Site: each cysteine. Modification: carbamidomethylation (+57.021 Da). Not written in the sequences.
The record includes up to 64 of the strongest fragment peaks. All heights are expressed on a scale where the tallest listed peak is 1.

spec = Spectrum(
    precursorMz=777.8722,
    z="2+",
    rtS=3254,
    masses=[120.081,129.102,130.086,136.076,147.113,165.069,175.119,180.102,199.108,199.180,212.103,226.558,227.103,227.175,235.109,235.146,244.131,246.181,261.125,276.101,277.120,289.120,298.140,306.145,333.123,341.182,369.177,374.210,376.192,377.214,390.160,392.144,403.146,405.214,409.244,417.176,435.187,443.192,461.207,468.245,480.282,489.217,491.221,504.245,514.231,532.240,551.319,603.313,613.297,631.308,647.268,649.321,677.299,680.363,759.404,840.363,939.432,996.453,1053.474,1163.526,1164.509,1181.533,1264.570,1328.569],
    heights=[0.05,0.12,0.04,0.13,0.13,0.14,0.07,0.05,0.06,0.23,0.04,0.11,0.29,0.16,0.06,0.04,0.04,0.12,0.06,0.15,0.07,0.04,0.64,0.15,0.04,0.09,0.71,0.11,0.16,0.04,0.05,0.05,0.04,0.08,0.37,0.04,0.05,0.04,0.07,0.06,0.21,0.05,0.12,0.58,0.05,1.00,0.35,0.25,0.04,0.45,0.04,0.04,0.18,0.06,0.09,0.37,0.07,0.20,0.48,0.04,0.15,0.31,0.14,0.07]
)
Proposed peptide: LIM(+15.99)QGGVYWDNSR [firm, 99%]
Monoisotopic mass: 1553.7297 Da
Mass error: +0.1 ppm
Matched intensity: 29%
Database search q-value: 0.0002
Observed mass: 1553.730 Da
Order not shown by the fragments: N11-S12
Fragment annotation: 175.119: y(1), 376.192: y(3), 491.221: y(4), 677.299: y(5), 840.363: y(6), 939.432: y(7), 996.453: y(8), 1053.474: y(9), 1181.533: y(10), 1328.569: y(11), 227.175: b(2), 374.210: b(3), 1163.526: y(10)-H2O, 1164.509: y(10)-NH3, 1264.570: y(11)-CH4SO, 199.180: a(2), 333.123: internal-M(+15.99)QG, 136.076: Y immonium

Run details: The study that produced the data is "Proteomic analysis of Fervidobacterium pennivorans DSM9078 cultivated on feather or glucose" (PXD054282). Source organism: Fervidobacterium pennivorans DSM 9078. Digest: trypsin. The measurements were made on Orbitrap Exploris 480.